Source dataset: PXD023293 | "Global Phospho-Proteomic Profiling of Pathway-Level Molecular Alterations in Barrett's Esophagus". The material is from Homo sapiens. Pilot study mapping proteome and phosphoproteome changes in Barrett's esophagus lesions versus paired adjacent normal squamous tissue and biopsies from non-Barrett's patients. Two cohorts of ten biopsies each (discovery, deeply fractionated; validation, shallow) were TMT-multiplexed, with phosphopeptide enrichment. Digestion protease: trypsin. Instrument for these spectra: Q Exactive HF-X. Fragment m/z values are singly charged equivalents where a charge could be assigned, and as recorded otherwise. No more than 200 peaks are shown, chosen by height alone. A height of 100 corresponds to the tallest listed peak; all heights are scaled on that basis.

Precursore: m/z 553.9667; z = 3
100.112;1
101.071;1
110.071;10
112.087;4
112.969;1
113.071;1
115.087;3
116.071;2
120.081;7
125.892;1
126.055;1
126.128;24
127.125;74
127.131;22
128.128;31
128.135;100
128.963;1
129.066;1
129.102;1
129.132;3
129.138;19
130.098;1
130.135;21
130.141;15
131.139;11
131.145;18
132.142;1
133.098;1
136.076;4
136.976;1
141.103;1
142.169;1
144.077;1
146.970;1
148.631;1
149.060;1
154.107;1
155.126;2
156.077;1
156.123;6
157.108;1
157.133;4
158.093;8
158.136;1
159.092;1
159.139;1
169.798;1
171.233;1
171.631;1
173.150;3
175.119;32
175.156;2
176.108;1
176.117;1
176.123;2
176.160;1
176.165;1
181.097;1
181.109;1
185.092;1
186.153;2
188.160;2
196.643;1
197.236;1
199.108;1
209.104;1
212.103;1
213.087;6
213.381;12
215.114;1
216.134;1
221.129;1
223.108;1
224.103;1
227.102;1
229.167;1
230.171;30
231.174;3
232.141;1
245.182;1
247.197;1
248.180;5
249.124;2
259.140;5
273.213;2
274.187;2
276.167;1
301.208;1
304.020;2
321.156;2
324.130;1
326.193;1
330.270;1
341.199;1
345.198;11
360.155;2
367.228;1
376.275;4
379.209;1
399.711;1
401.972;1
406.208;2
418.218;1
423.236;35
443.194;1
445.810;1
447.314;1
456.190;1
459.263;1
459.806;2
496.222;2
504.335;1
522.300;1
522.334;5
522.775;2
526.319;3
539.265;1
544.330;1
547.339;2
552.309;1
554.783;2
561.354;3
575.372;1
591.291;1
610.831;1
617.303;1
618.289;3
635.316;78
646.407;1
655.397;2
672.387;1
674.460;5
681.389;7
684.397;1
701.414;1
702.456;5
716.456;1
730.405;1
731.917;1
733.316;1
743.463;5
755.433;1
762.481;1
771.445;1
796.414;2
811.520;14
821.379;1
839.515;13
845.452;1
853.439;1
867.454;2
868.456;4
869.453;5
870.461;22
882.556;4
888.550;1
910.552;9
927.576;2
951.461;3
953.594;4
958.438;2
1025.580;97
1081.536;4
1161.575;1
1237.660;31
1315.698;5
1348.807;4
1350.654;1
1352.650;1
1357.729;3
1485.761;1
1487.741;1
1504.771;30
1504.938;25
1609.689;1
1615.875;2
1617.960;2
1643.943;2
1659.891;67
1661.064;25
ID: (+229.16)-DK(+229.16)HADPDFTR
How sure: almost certain, 99%
PTMs: a TMT 6/10/11-plex tag on the N-terminus and a TMT 6/10/11-plex tag on K2 | Formula: C67[13C]8H116N18[15N]2O22 | Monoisotopic mass: 1658.8782 Da | Mass error: +0.0 ppm | Share of listed intensity explained: 74% | Bond coverage: 8 of 9 | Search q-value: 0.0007 | Taxon: Homo sapiens | Order not fixed by the main ion series: P6-D7
Labelled peaks: y1 at 175.119; y2 at 276.167; y3 at 423.236; y5 at 635.316; y7 at 821.379; y8 at 958.438; y9 at 1315.698; b1 at 345.198; b2 at 702.456; b3 at 839.515; b4 at 910.552; b5 at 1025.580; b7 at 1237.660; y1-H2O at 157.108; y1-NH3 at 158.093; y2-NH3 at 259.140; y3-NH3 at 406.208; y5-H2O at 617.303; y5-NH3 at 618.289; y6-NH3 at 733.316; a2 at 674.460; a3 at 811.520; a4 at 882.556; parent at 1659.891; int. HA-CO at 181.109; int. DP-CO at 185.092; int. HA at 209.104; int. DP at 213.087; int. FT-CO at 221.129; int. FT at 249.124; int. HAD at 324.130; int. PDF at 360.155; int. K(+229.16)HAD at 681.389; imm H at 110.071; imm R-NH3 at 112.087; imm F at 120.081; intact tag at 230.171; reporter at 126.128; reporter at 127.125; reporter at 127.131; reporter at 128.128; reporter at 128.135; reporter at 129.132; reporter at 129.138; reporter at 130.135; reporter at 130.141; reporter at 131.139; reporter at 131.145; reporter+i at 132.142; intact tag+i at 231.174